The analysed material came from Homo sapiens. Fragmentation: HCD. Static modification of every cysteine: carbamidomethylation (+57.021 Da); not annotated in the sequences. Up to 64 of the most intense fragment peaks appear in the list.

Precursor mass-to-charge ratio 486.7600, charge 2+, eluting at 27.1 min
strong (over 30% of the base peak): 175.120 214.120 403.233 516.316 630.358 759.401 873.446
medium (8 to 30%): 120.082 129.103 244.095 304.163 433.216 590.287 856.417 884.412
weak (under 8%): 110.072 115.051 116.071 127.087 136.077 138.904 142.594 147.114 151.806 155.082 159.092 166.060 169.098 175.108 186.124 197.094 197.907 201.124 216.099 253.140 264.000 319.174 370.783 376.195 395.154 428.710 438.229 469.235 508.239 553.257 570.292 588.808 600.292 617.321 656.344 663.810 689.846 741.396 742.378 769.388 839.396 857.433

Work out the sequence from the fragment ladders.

The precursor sits at m/z 486.7600 with charge 2+, so the neutral mass is 971.505 Da.

In the y series, reading runs from the C-terminus and begins at water plus a proton (19.018):
y1 175.120: +156.102 = R
y2 304.163: +129.043 = E
y3 403.233: +99.070 = V
y4 516.316: +113.083 = L/I
y5 630.358: +114.042 = N
y6 759.401: +129.043 = E
y7 873.446: +114.045 = N
Taking the last y ion from MH+ leaves 99.07 = V

From a start of one proton (1.007), the b ions read from the N-terminal end:
b2 214.120: +213.113 = perhaps G + R, or N + V (order unknown)
b? 570.292: +356.172 = residues left unassigned
Step from the final b ion to the whole peptide (MH+ - H2O): 384.21 = residues left unassigned

The spectrum is assigned to VNENLVER, calculated mass 971.504 Da. The masses do not tell L from I, so that choice is not read from the ladders.

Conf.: 0.99
Peak identities: y1 = 175.120; a2 = 186.124; b2-NH3 = 197.094; b2 = 214.120; internal-NE-CO = 216.099; internal-NE = 244.095; y2 = 304.163; y3 = 403.233; y7-NH3²⁺ = 428.710; y4 = 516.316; b5 = 570.292; y5 = 630.358; y6-H2O = 741.396; y6-NH3 = 742.378; y6 = 759.401; y7-NH3 = 856.417; y7 = 873.446